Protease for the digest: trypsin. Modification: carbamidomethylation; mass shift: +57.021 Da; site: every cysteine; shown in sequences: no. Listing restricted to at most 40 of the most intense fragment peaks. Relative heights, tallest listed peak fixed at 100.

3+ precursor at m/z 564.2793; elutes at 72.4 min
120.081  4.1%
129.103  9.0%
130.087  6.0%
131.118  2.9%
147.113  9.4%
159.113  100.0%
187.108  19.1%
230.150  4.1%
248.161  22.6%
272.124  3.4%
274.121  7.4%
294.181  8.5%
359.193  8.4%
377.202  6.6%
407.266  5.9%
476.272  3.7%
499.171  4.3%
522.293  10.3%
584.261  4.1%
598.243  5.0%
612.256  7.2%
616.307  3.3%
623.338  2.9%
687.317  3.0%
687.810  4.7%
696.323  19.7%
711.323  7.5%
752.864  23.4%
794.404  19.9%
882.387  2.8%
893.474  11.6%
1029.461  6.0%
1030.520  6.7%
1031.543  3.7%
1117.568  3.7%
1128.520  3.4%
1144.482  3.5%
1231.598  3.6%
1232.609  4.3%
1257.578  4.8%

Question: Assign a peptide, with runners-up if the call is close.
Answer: SVICNSHVGNFVETK
How sure: 99%
Also possible: none in contention

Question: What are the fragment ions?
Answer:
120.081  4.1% imm. F
129.103  9.0% y1-H2O+
130.087  6.0% y1-NH3+
131.118  2.9% ?
147.113  9.4% y1+
159.113  100.0% a2+
187.108  19.1% b2+
230.150  4.1% y2-H2O+
248.161  22.6% y2+
272.124  3.4% ?
274.121  7.4% internal IC
294.181  8.5% ?
359.193  8.4% y3-H2O+
377.202  6.6% y3+
407.266  5.9% ?
476.272  3.7% y4+
499.171  4.3% internal CNSH
522.293  10.3% ?
584.261  4.1% ?
598.243  5.0% ?
612.256  7.2% ?
616.307  3.3% y11++
623.338  2.9% y5+
687.317  3.0% y12-H2O++
687.810  4.7% y12-NH3++
696.323  19.7% y12++
711.323  7.5% ?
752.864  23.4% y13++
794.404  19.9% y7+
882.387  2.8% ?
893.474  11.6% y8+
1029.461  6.0% ?
1030.520  6.7% ?
1031.543  3.7% ?
1117.568  3.7% y10+
1128.520  3.4% ?
1144.482  3.5% ?
1231.598  3.6% y11+
1232.609  4.3% y11+ isotope
1257.578  4.8% ?